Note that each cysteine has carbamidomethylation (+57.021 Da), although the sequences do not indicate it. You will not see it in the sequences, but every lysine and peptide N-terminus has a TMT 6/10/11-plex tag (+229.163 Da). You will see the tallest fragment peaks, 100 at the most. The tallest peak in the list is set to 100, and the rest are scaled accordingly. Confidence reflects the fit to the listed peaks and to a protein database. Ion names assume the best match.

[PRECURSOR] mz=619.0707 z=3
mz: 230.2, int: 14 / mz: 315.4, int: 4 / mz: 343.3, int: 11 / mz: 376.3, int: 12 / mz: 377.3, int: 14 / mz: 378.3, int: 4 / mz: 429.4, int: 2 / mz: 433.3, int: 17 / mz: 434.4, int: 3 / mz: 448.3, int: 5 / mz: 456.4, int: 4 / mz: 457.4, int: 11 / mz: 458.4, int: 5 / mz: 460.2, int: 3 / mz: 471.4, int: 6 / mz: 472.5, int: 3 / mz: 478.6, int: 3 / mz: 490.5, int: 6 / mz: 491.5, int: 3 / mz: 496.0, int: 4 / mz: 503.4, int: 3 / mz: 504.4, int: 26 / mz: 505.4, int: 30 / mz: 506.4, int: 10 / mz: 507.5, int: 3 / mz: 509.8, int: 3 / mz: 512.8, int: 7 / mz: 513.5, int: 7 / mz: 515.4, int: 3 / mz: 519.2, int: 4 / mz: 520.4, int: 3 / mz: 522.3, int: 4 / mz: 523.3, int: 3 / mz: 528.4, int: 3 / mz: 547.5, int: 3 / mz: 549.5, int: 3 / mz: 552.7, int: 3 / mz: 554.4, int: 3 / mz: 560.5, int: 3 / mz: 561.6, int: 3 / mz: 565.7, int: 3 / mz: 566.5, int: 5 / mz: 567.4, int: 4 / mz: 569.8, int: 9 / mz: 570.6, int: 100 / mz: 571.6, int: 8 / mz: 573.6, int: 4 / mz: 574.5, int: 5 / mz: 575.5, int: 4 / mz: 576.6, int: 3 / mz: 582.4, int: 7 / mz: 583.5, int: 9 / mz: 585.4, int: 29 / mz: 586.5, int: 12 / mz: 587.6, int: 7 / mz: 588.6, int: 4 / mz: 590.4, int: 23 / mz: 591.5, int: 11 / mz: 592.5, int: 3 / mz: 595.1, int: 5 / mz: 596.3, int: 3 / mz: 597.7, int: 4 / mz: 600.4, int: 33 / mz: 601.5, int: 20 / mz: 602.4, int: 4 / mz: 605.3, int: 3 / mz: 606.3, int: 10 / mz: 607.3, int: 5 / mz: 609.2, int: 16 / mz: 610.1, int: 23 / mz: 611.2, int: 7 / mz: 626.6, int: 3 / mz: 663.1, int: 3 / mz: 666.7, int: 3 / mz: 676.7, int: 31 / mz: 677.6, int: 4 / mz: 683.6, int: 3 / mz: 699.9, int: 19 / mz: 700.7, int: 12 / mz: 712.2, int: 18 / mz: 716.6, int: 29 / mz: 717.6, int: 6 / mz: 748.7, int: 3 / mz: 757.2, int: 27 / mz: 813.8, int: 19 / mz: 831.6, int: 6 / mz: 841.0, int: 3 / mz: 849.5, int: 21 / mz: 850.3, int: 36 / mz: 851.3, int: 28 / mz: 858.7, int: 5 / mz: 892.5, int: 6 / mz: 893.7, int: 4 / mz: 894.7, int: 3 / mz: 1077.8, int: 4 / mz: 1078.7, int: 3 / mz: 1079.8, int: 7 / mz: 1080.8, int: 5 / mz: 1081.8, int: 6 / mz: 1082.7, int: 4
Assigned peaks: 343.3: b1, 376.3: y1, 433.3: y2, 434.4: y2 M+1, 457.4: b2, 504.4: y3, 505.4: y10(3+), 554.4: b3, 570.6: b6(2+), 600.4: y4-17, 676.7: b8(2+), 699.9: y9(2+), 712.2: b9(2+), 716.6: y5, 717.6: y5 M+1, 757.2: y10(2+), 831.6: y6
Peptide: LNPLKDVLAGK
Conf.: 0.99
PTMs: only the fixed ones
Chemical formula: C77[13C]12H154N17[15N]3O21
Calculated monoisotopic mass: 1854.1911 Da
Error: -0.4 ppm
Explained intensity: 40%
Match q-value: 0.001
Measured neutral mass: 1854.190 Da
Order not fixed by the main ion series: L4-K5, V7-L8

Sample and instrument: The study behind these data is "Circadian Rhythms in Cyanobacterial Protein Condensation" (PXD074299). Taxon: Synechococcus elongatus PCC 7942 = FACHB-805. Experimental condition: strain: PCC 7942; time: dusk; extract: soluble supernatant fraction. Peptides were generated by digestion with trypsin. Instrument = Orbitrap Fusion Lumos; fragmentation = CID. Fragment m/z values are accurate only to about 0.5.